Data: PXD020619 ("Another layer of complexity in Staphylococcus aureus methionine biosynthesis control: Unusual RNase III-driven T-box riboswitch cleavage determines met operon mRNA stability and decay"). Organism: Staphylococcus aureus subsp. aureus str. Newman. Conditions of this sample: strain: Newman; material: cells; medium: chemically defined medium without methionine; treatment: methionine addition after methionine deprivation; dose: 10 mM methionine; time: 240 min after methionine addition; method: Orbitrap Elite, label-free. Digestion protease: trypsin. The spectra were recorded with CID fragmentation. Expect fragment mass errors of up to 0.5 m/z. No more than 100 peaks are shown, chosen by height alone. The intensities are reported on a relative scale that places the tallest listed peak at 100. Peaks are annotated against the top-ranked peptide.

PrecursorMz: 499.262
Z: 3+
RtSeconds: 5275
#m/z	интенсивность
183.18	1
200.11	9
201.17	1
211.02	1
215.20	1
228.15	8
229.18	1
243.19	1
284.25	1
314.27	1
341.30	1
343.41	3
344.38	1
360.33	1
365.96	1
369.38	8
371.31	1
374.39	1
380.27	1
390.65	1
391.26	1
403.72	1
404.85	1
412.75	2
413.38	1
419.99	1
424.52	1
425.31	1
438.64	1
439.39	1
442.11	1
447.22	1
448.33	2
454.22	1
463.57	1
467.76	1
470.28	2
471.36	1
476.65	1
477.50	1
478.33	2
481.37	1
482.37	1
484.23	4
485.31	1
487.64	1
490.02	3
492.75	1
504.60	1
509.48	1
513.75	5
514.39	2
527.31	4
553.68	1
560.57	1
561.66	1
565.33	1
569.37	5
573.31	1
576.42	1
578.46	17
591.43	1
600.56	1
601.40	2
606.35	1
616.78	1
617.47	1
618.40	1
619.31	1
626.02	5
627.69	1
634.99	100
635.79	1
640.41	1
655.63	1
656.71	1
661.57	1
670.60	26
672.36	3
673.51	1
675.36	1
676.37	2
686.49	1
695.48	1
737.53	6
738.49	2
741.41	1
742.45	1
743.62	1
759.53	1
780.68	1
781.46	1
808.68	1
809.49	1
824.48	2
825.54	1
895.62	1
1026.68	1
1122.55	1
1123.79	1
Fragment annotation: {"200.11": "a2", "228.15": "b2", "369.38": "y6++", "412.75": "y7++", "448.33": "y8++", "527.31": "y4", "569.37": "y10-H2O++", "578.46": "y10++", "626.02": "y11-H2O++", "634.99": "y11++", "670.60": "y12++", "672.36": "b6", "673.51": "b6 M+1", "737.53": "y6", "738.49": "y6 M+1", "824.48": "y7", "825.54": "y7 M+1"}
Peptide call: [Carbamidomethyl]-VAIEMASPLGWHK - 85%
Mods: carbamidomethylation on the N-terminus; Formula: C68H106N18O18S; Theoretical neutral mass: 1494.7653 Da; Matched intensity: 71%; Backbone bonds with an ion: 7 of 12; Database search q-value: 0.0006; Protein match: Transketolase (tkt, P66962); Protein positions: 609-621; Precursor neutral mass: 1494.764 Da; Order not shown by the fragments: E4-M5, P8-L9, G10-K13